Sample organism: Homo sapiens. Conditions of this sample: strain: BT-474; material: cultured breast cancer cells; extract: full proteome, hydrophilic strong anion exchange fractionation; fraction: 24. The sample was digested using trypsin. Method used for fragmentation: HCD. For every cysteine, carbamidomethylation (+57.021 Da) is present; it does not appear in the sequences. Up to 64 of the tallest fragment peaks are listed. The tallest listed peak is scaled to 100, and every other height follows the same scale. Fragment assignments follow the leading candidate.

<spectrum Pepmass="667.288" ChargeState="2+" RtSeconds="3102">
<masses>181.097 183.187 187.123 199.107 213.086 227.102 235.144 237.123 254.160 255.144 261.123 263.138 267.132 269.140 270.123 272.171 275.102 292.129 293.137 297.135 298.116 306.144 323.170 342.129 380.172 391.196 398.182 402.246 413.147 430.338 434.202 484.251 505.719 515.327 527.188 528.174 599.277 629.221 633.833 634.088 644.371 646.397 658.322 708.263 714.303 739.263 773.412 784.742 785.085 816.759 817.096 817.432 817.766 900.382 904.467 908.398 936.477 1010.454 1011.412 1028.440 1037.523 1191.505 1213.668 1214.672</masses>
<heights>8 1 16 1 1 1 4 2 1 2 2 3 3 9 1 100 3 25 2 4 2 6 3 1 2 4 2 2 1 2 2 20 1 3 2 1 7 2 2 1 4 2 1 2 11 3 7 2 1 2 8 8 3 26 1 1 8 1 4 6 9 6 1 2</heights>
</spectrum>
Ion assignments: 213.086 [int. DP], 254.160 [y2-18], 255.144 [y2-17], 272.171 [y2], 292.129 [int. YQ], 306.144 [b2], 434.202 [b3], 484.251 [y4], 505.719 [y8-18(2+)], 599.277 [y5], 714.303 [y6], 900.382 [y7], 1011.412 [y8-17], 1028.440 [y8], 1191.505 [y9]
Likeliest peptide: (+43.01)-VYQWDDPDPR
Confidence: 99%
Molecular formula: C59H80N16O20 | Matched intensity: 58% | Protein: Fatty acid synthase (FASN, P49327) | Position in protein: 958-967 | Organism: Homo sapiens | Stretches of unproven order: P7-D8, P9-R10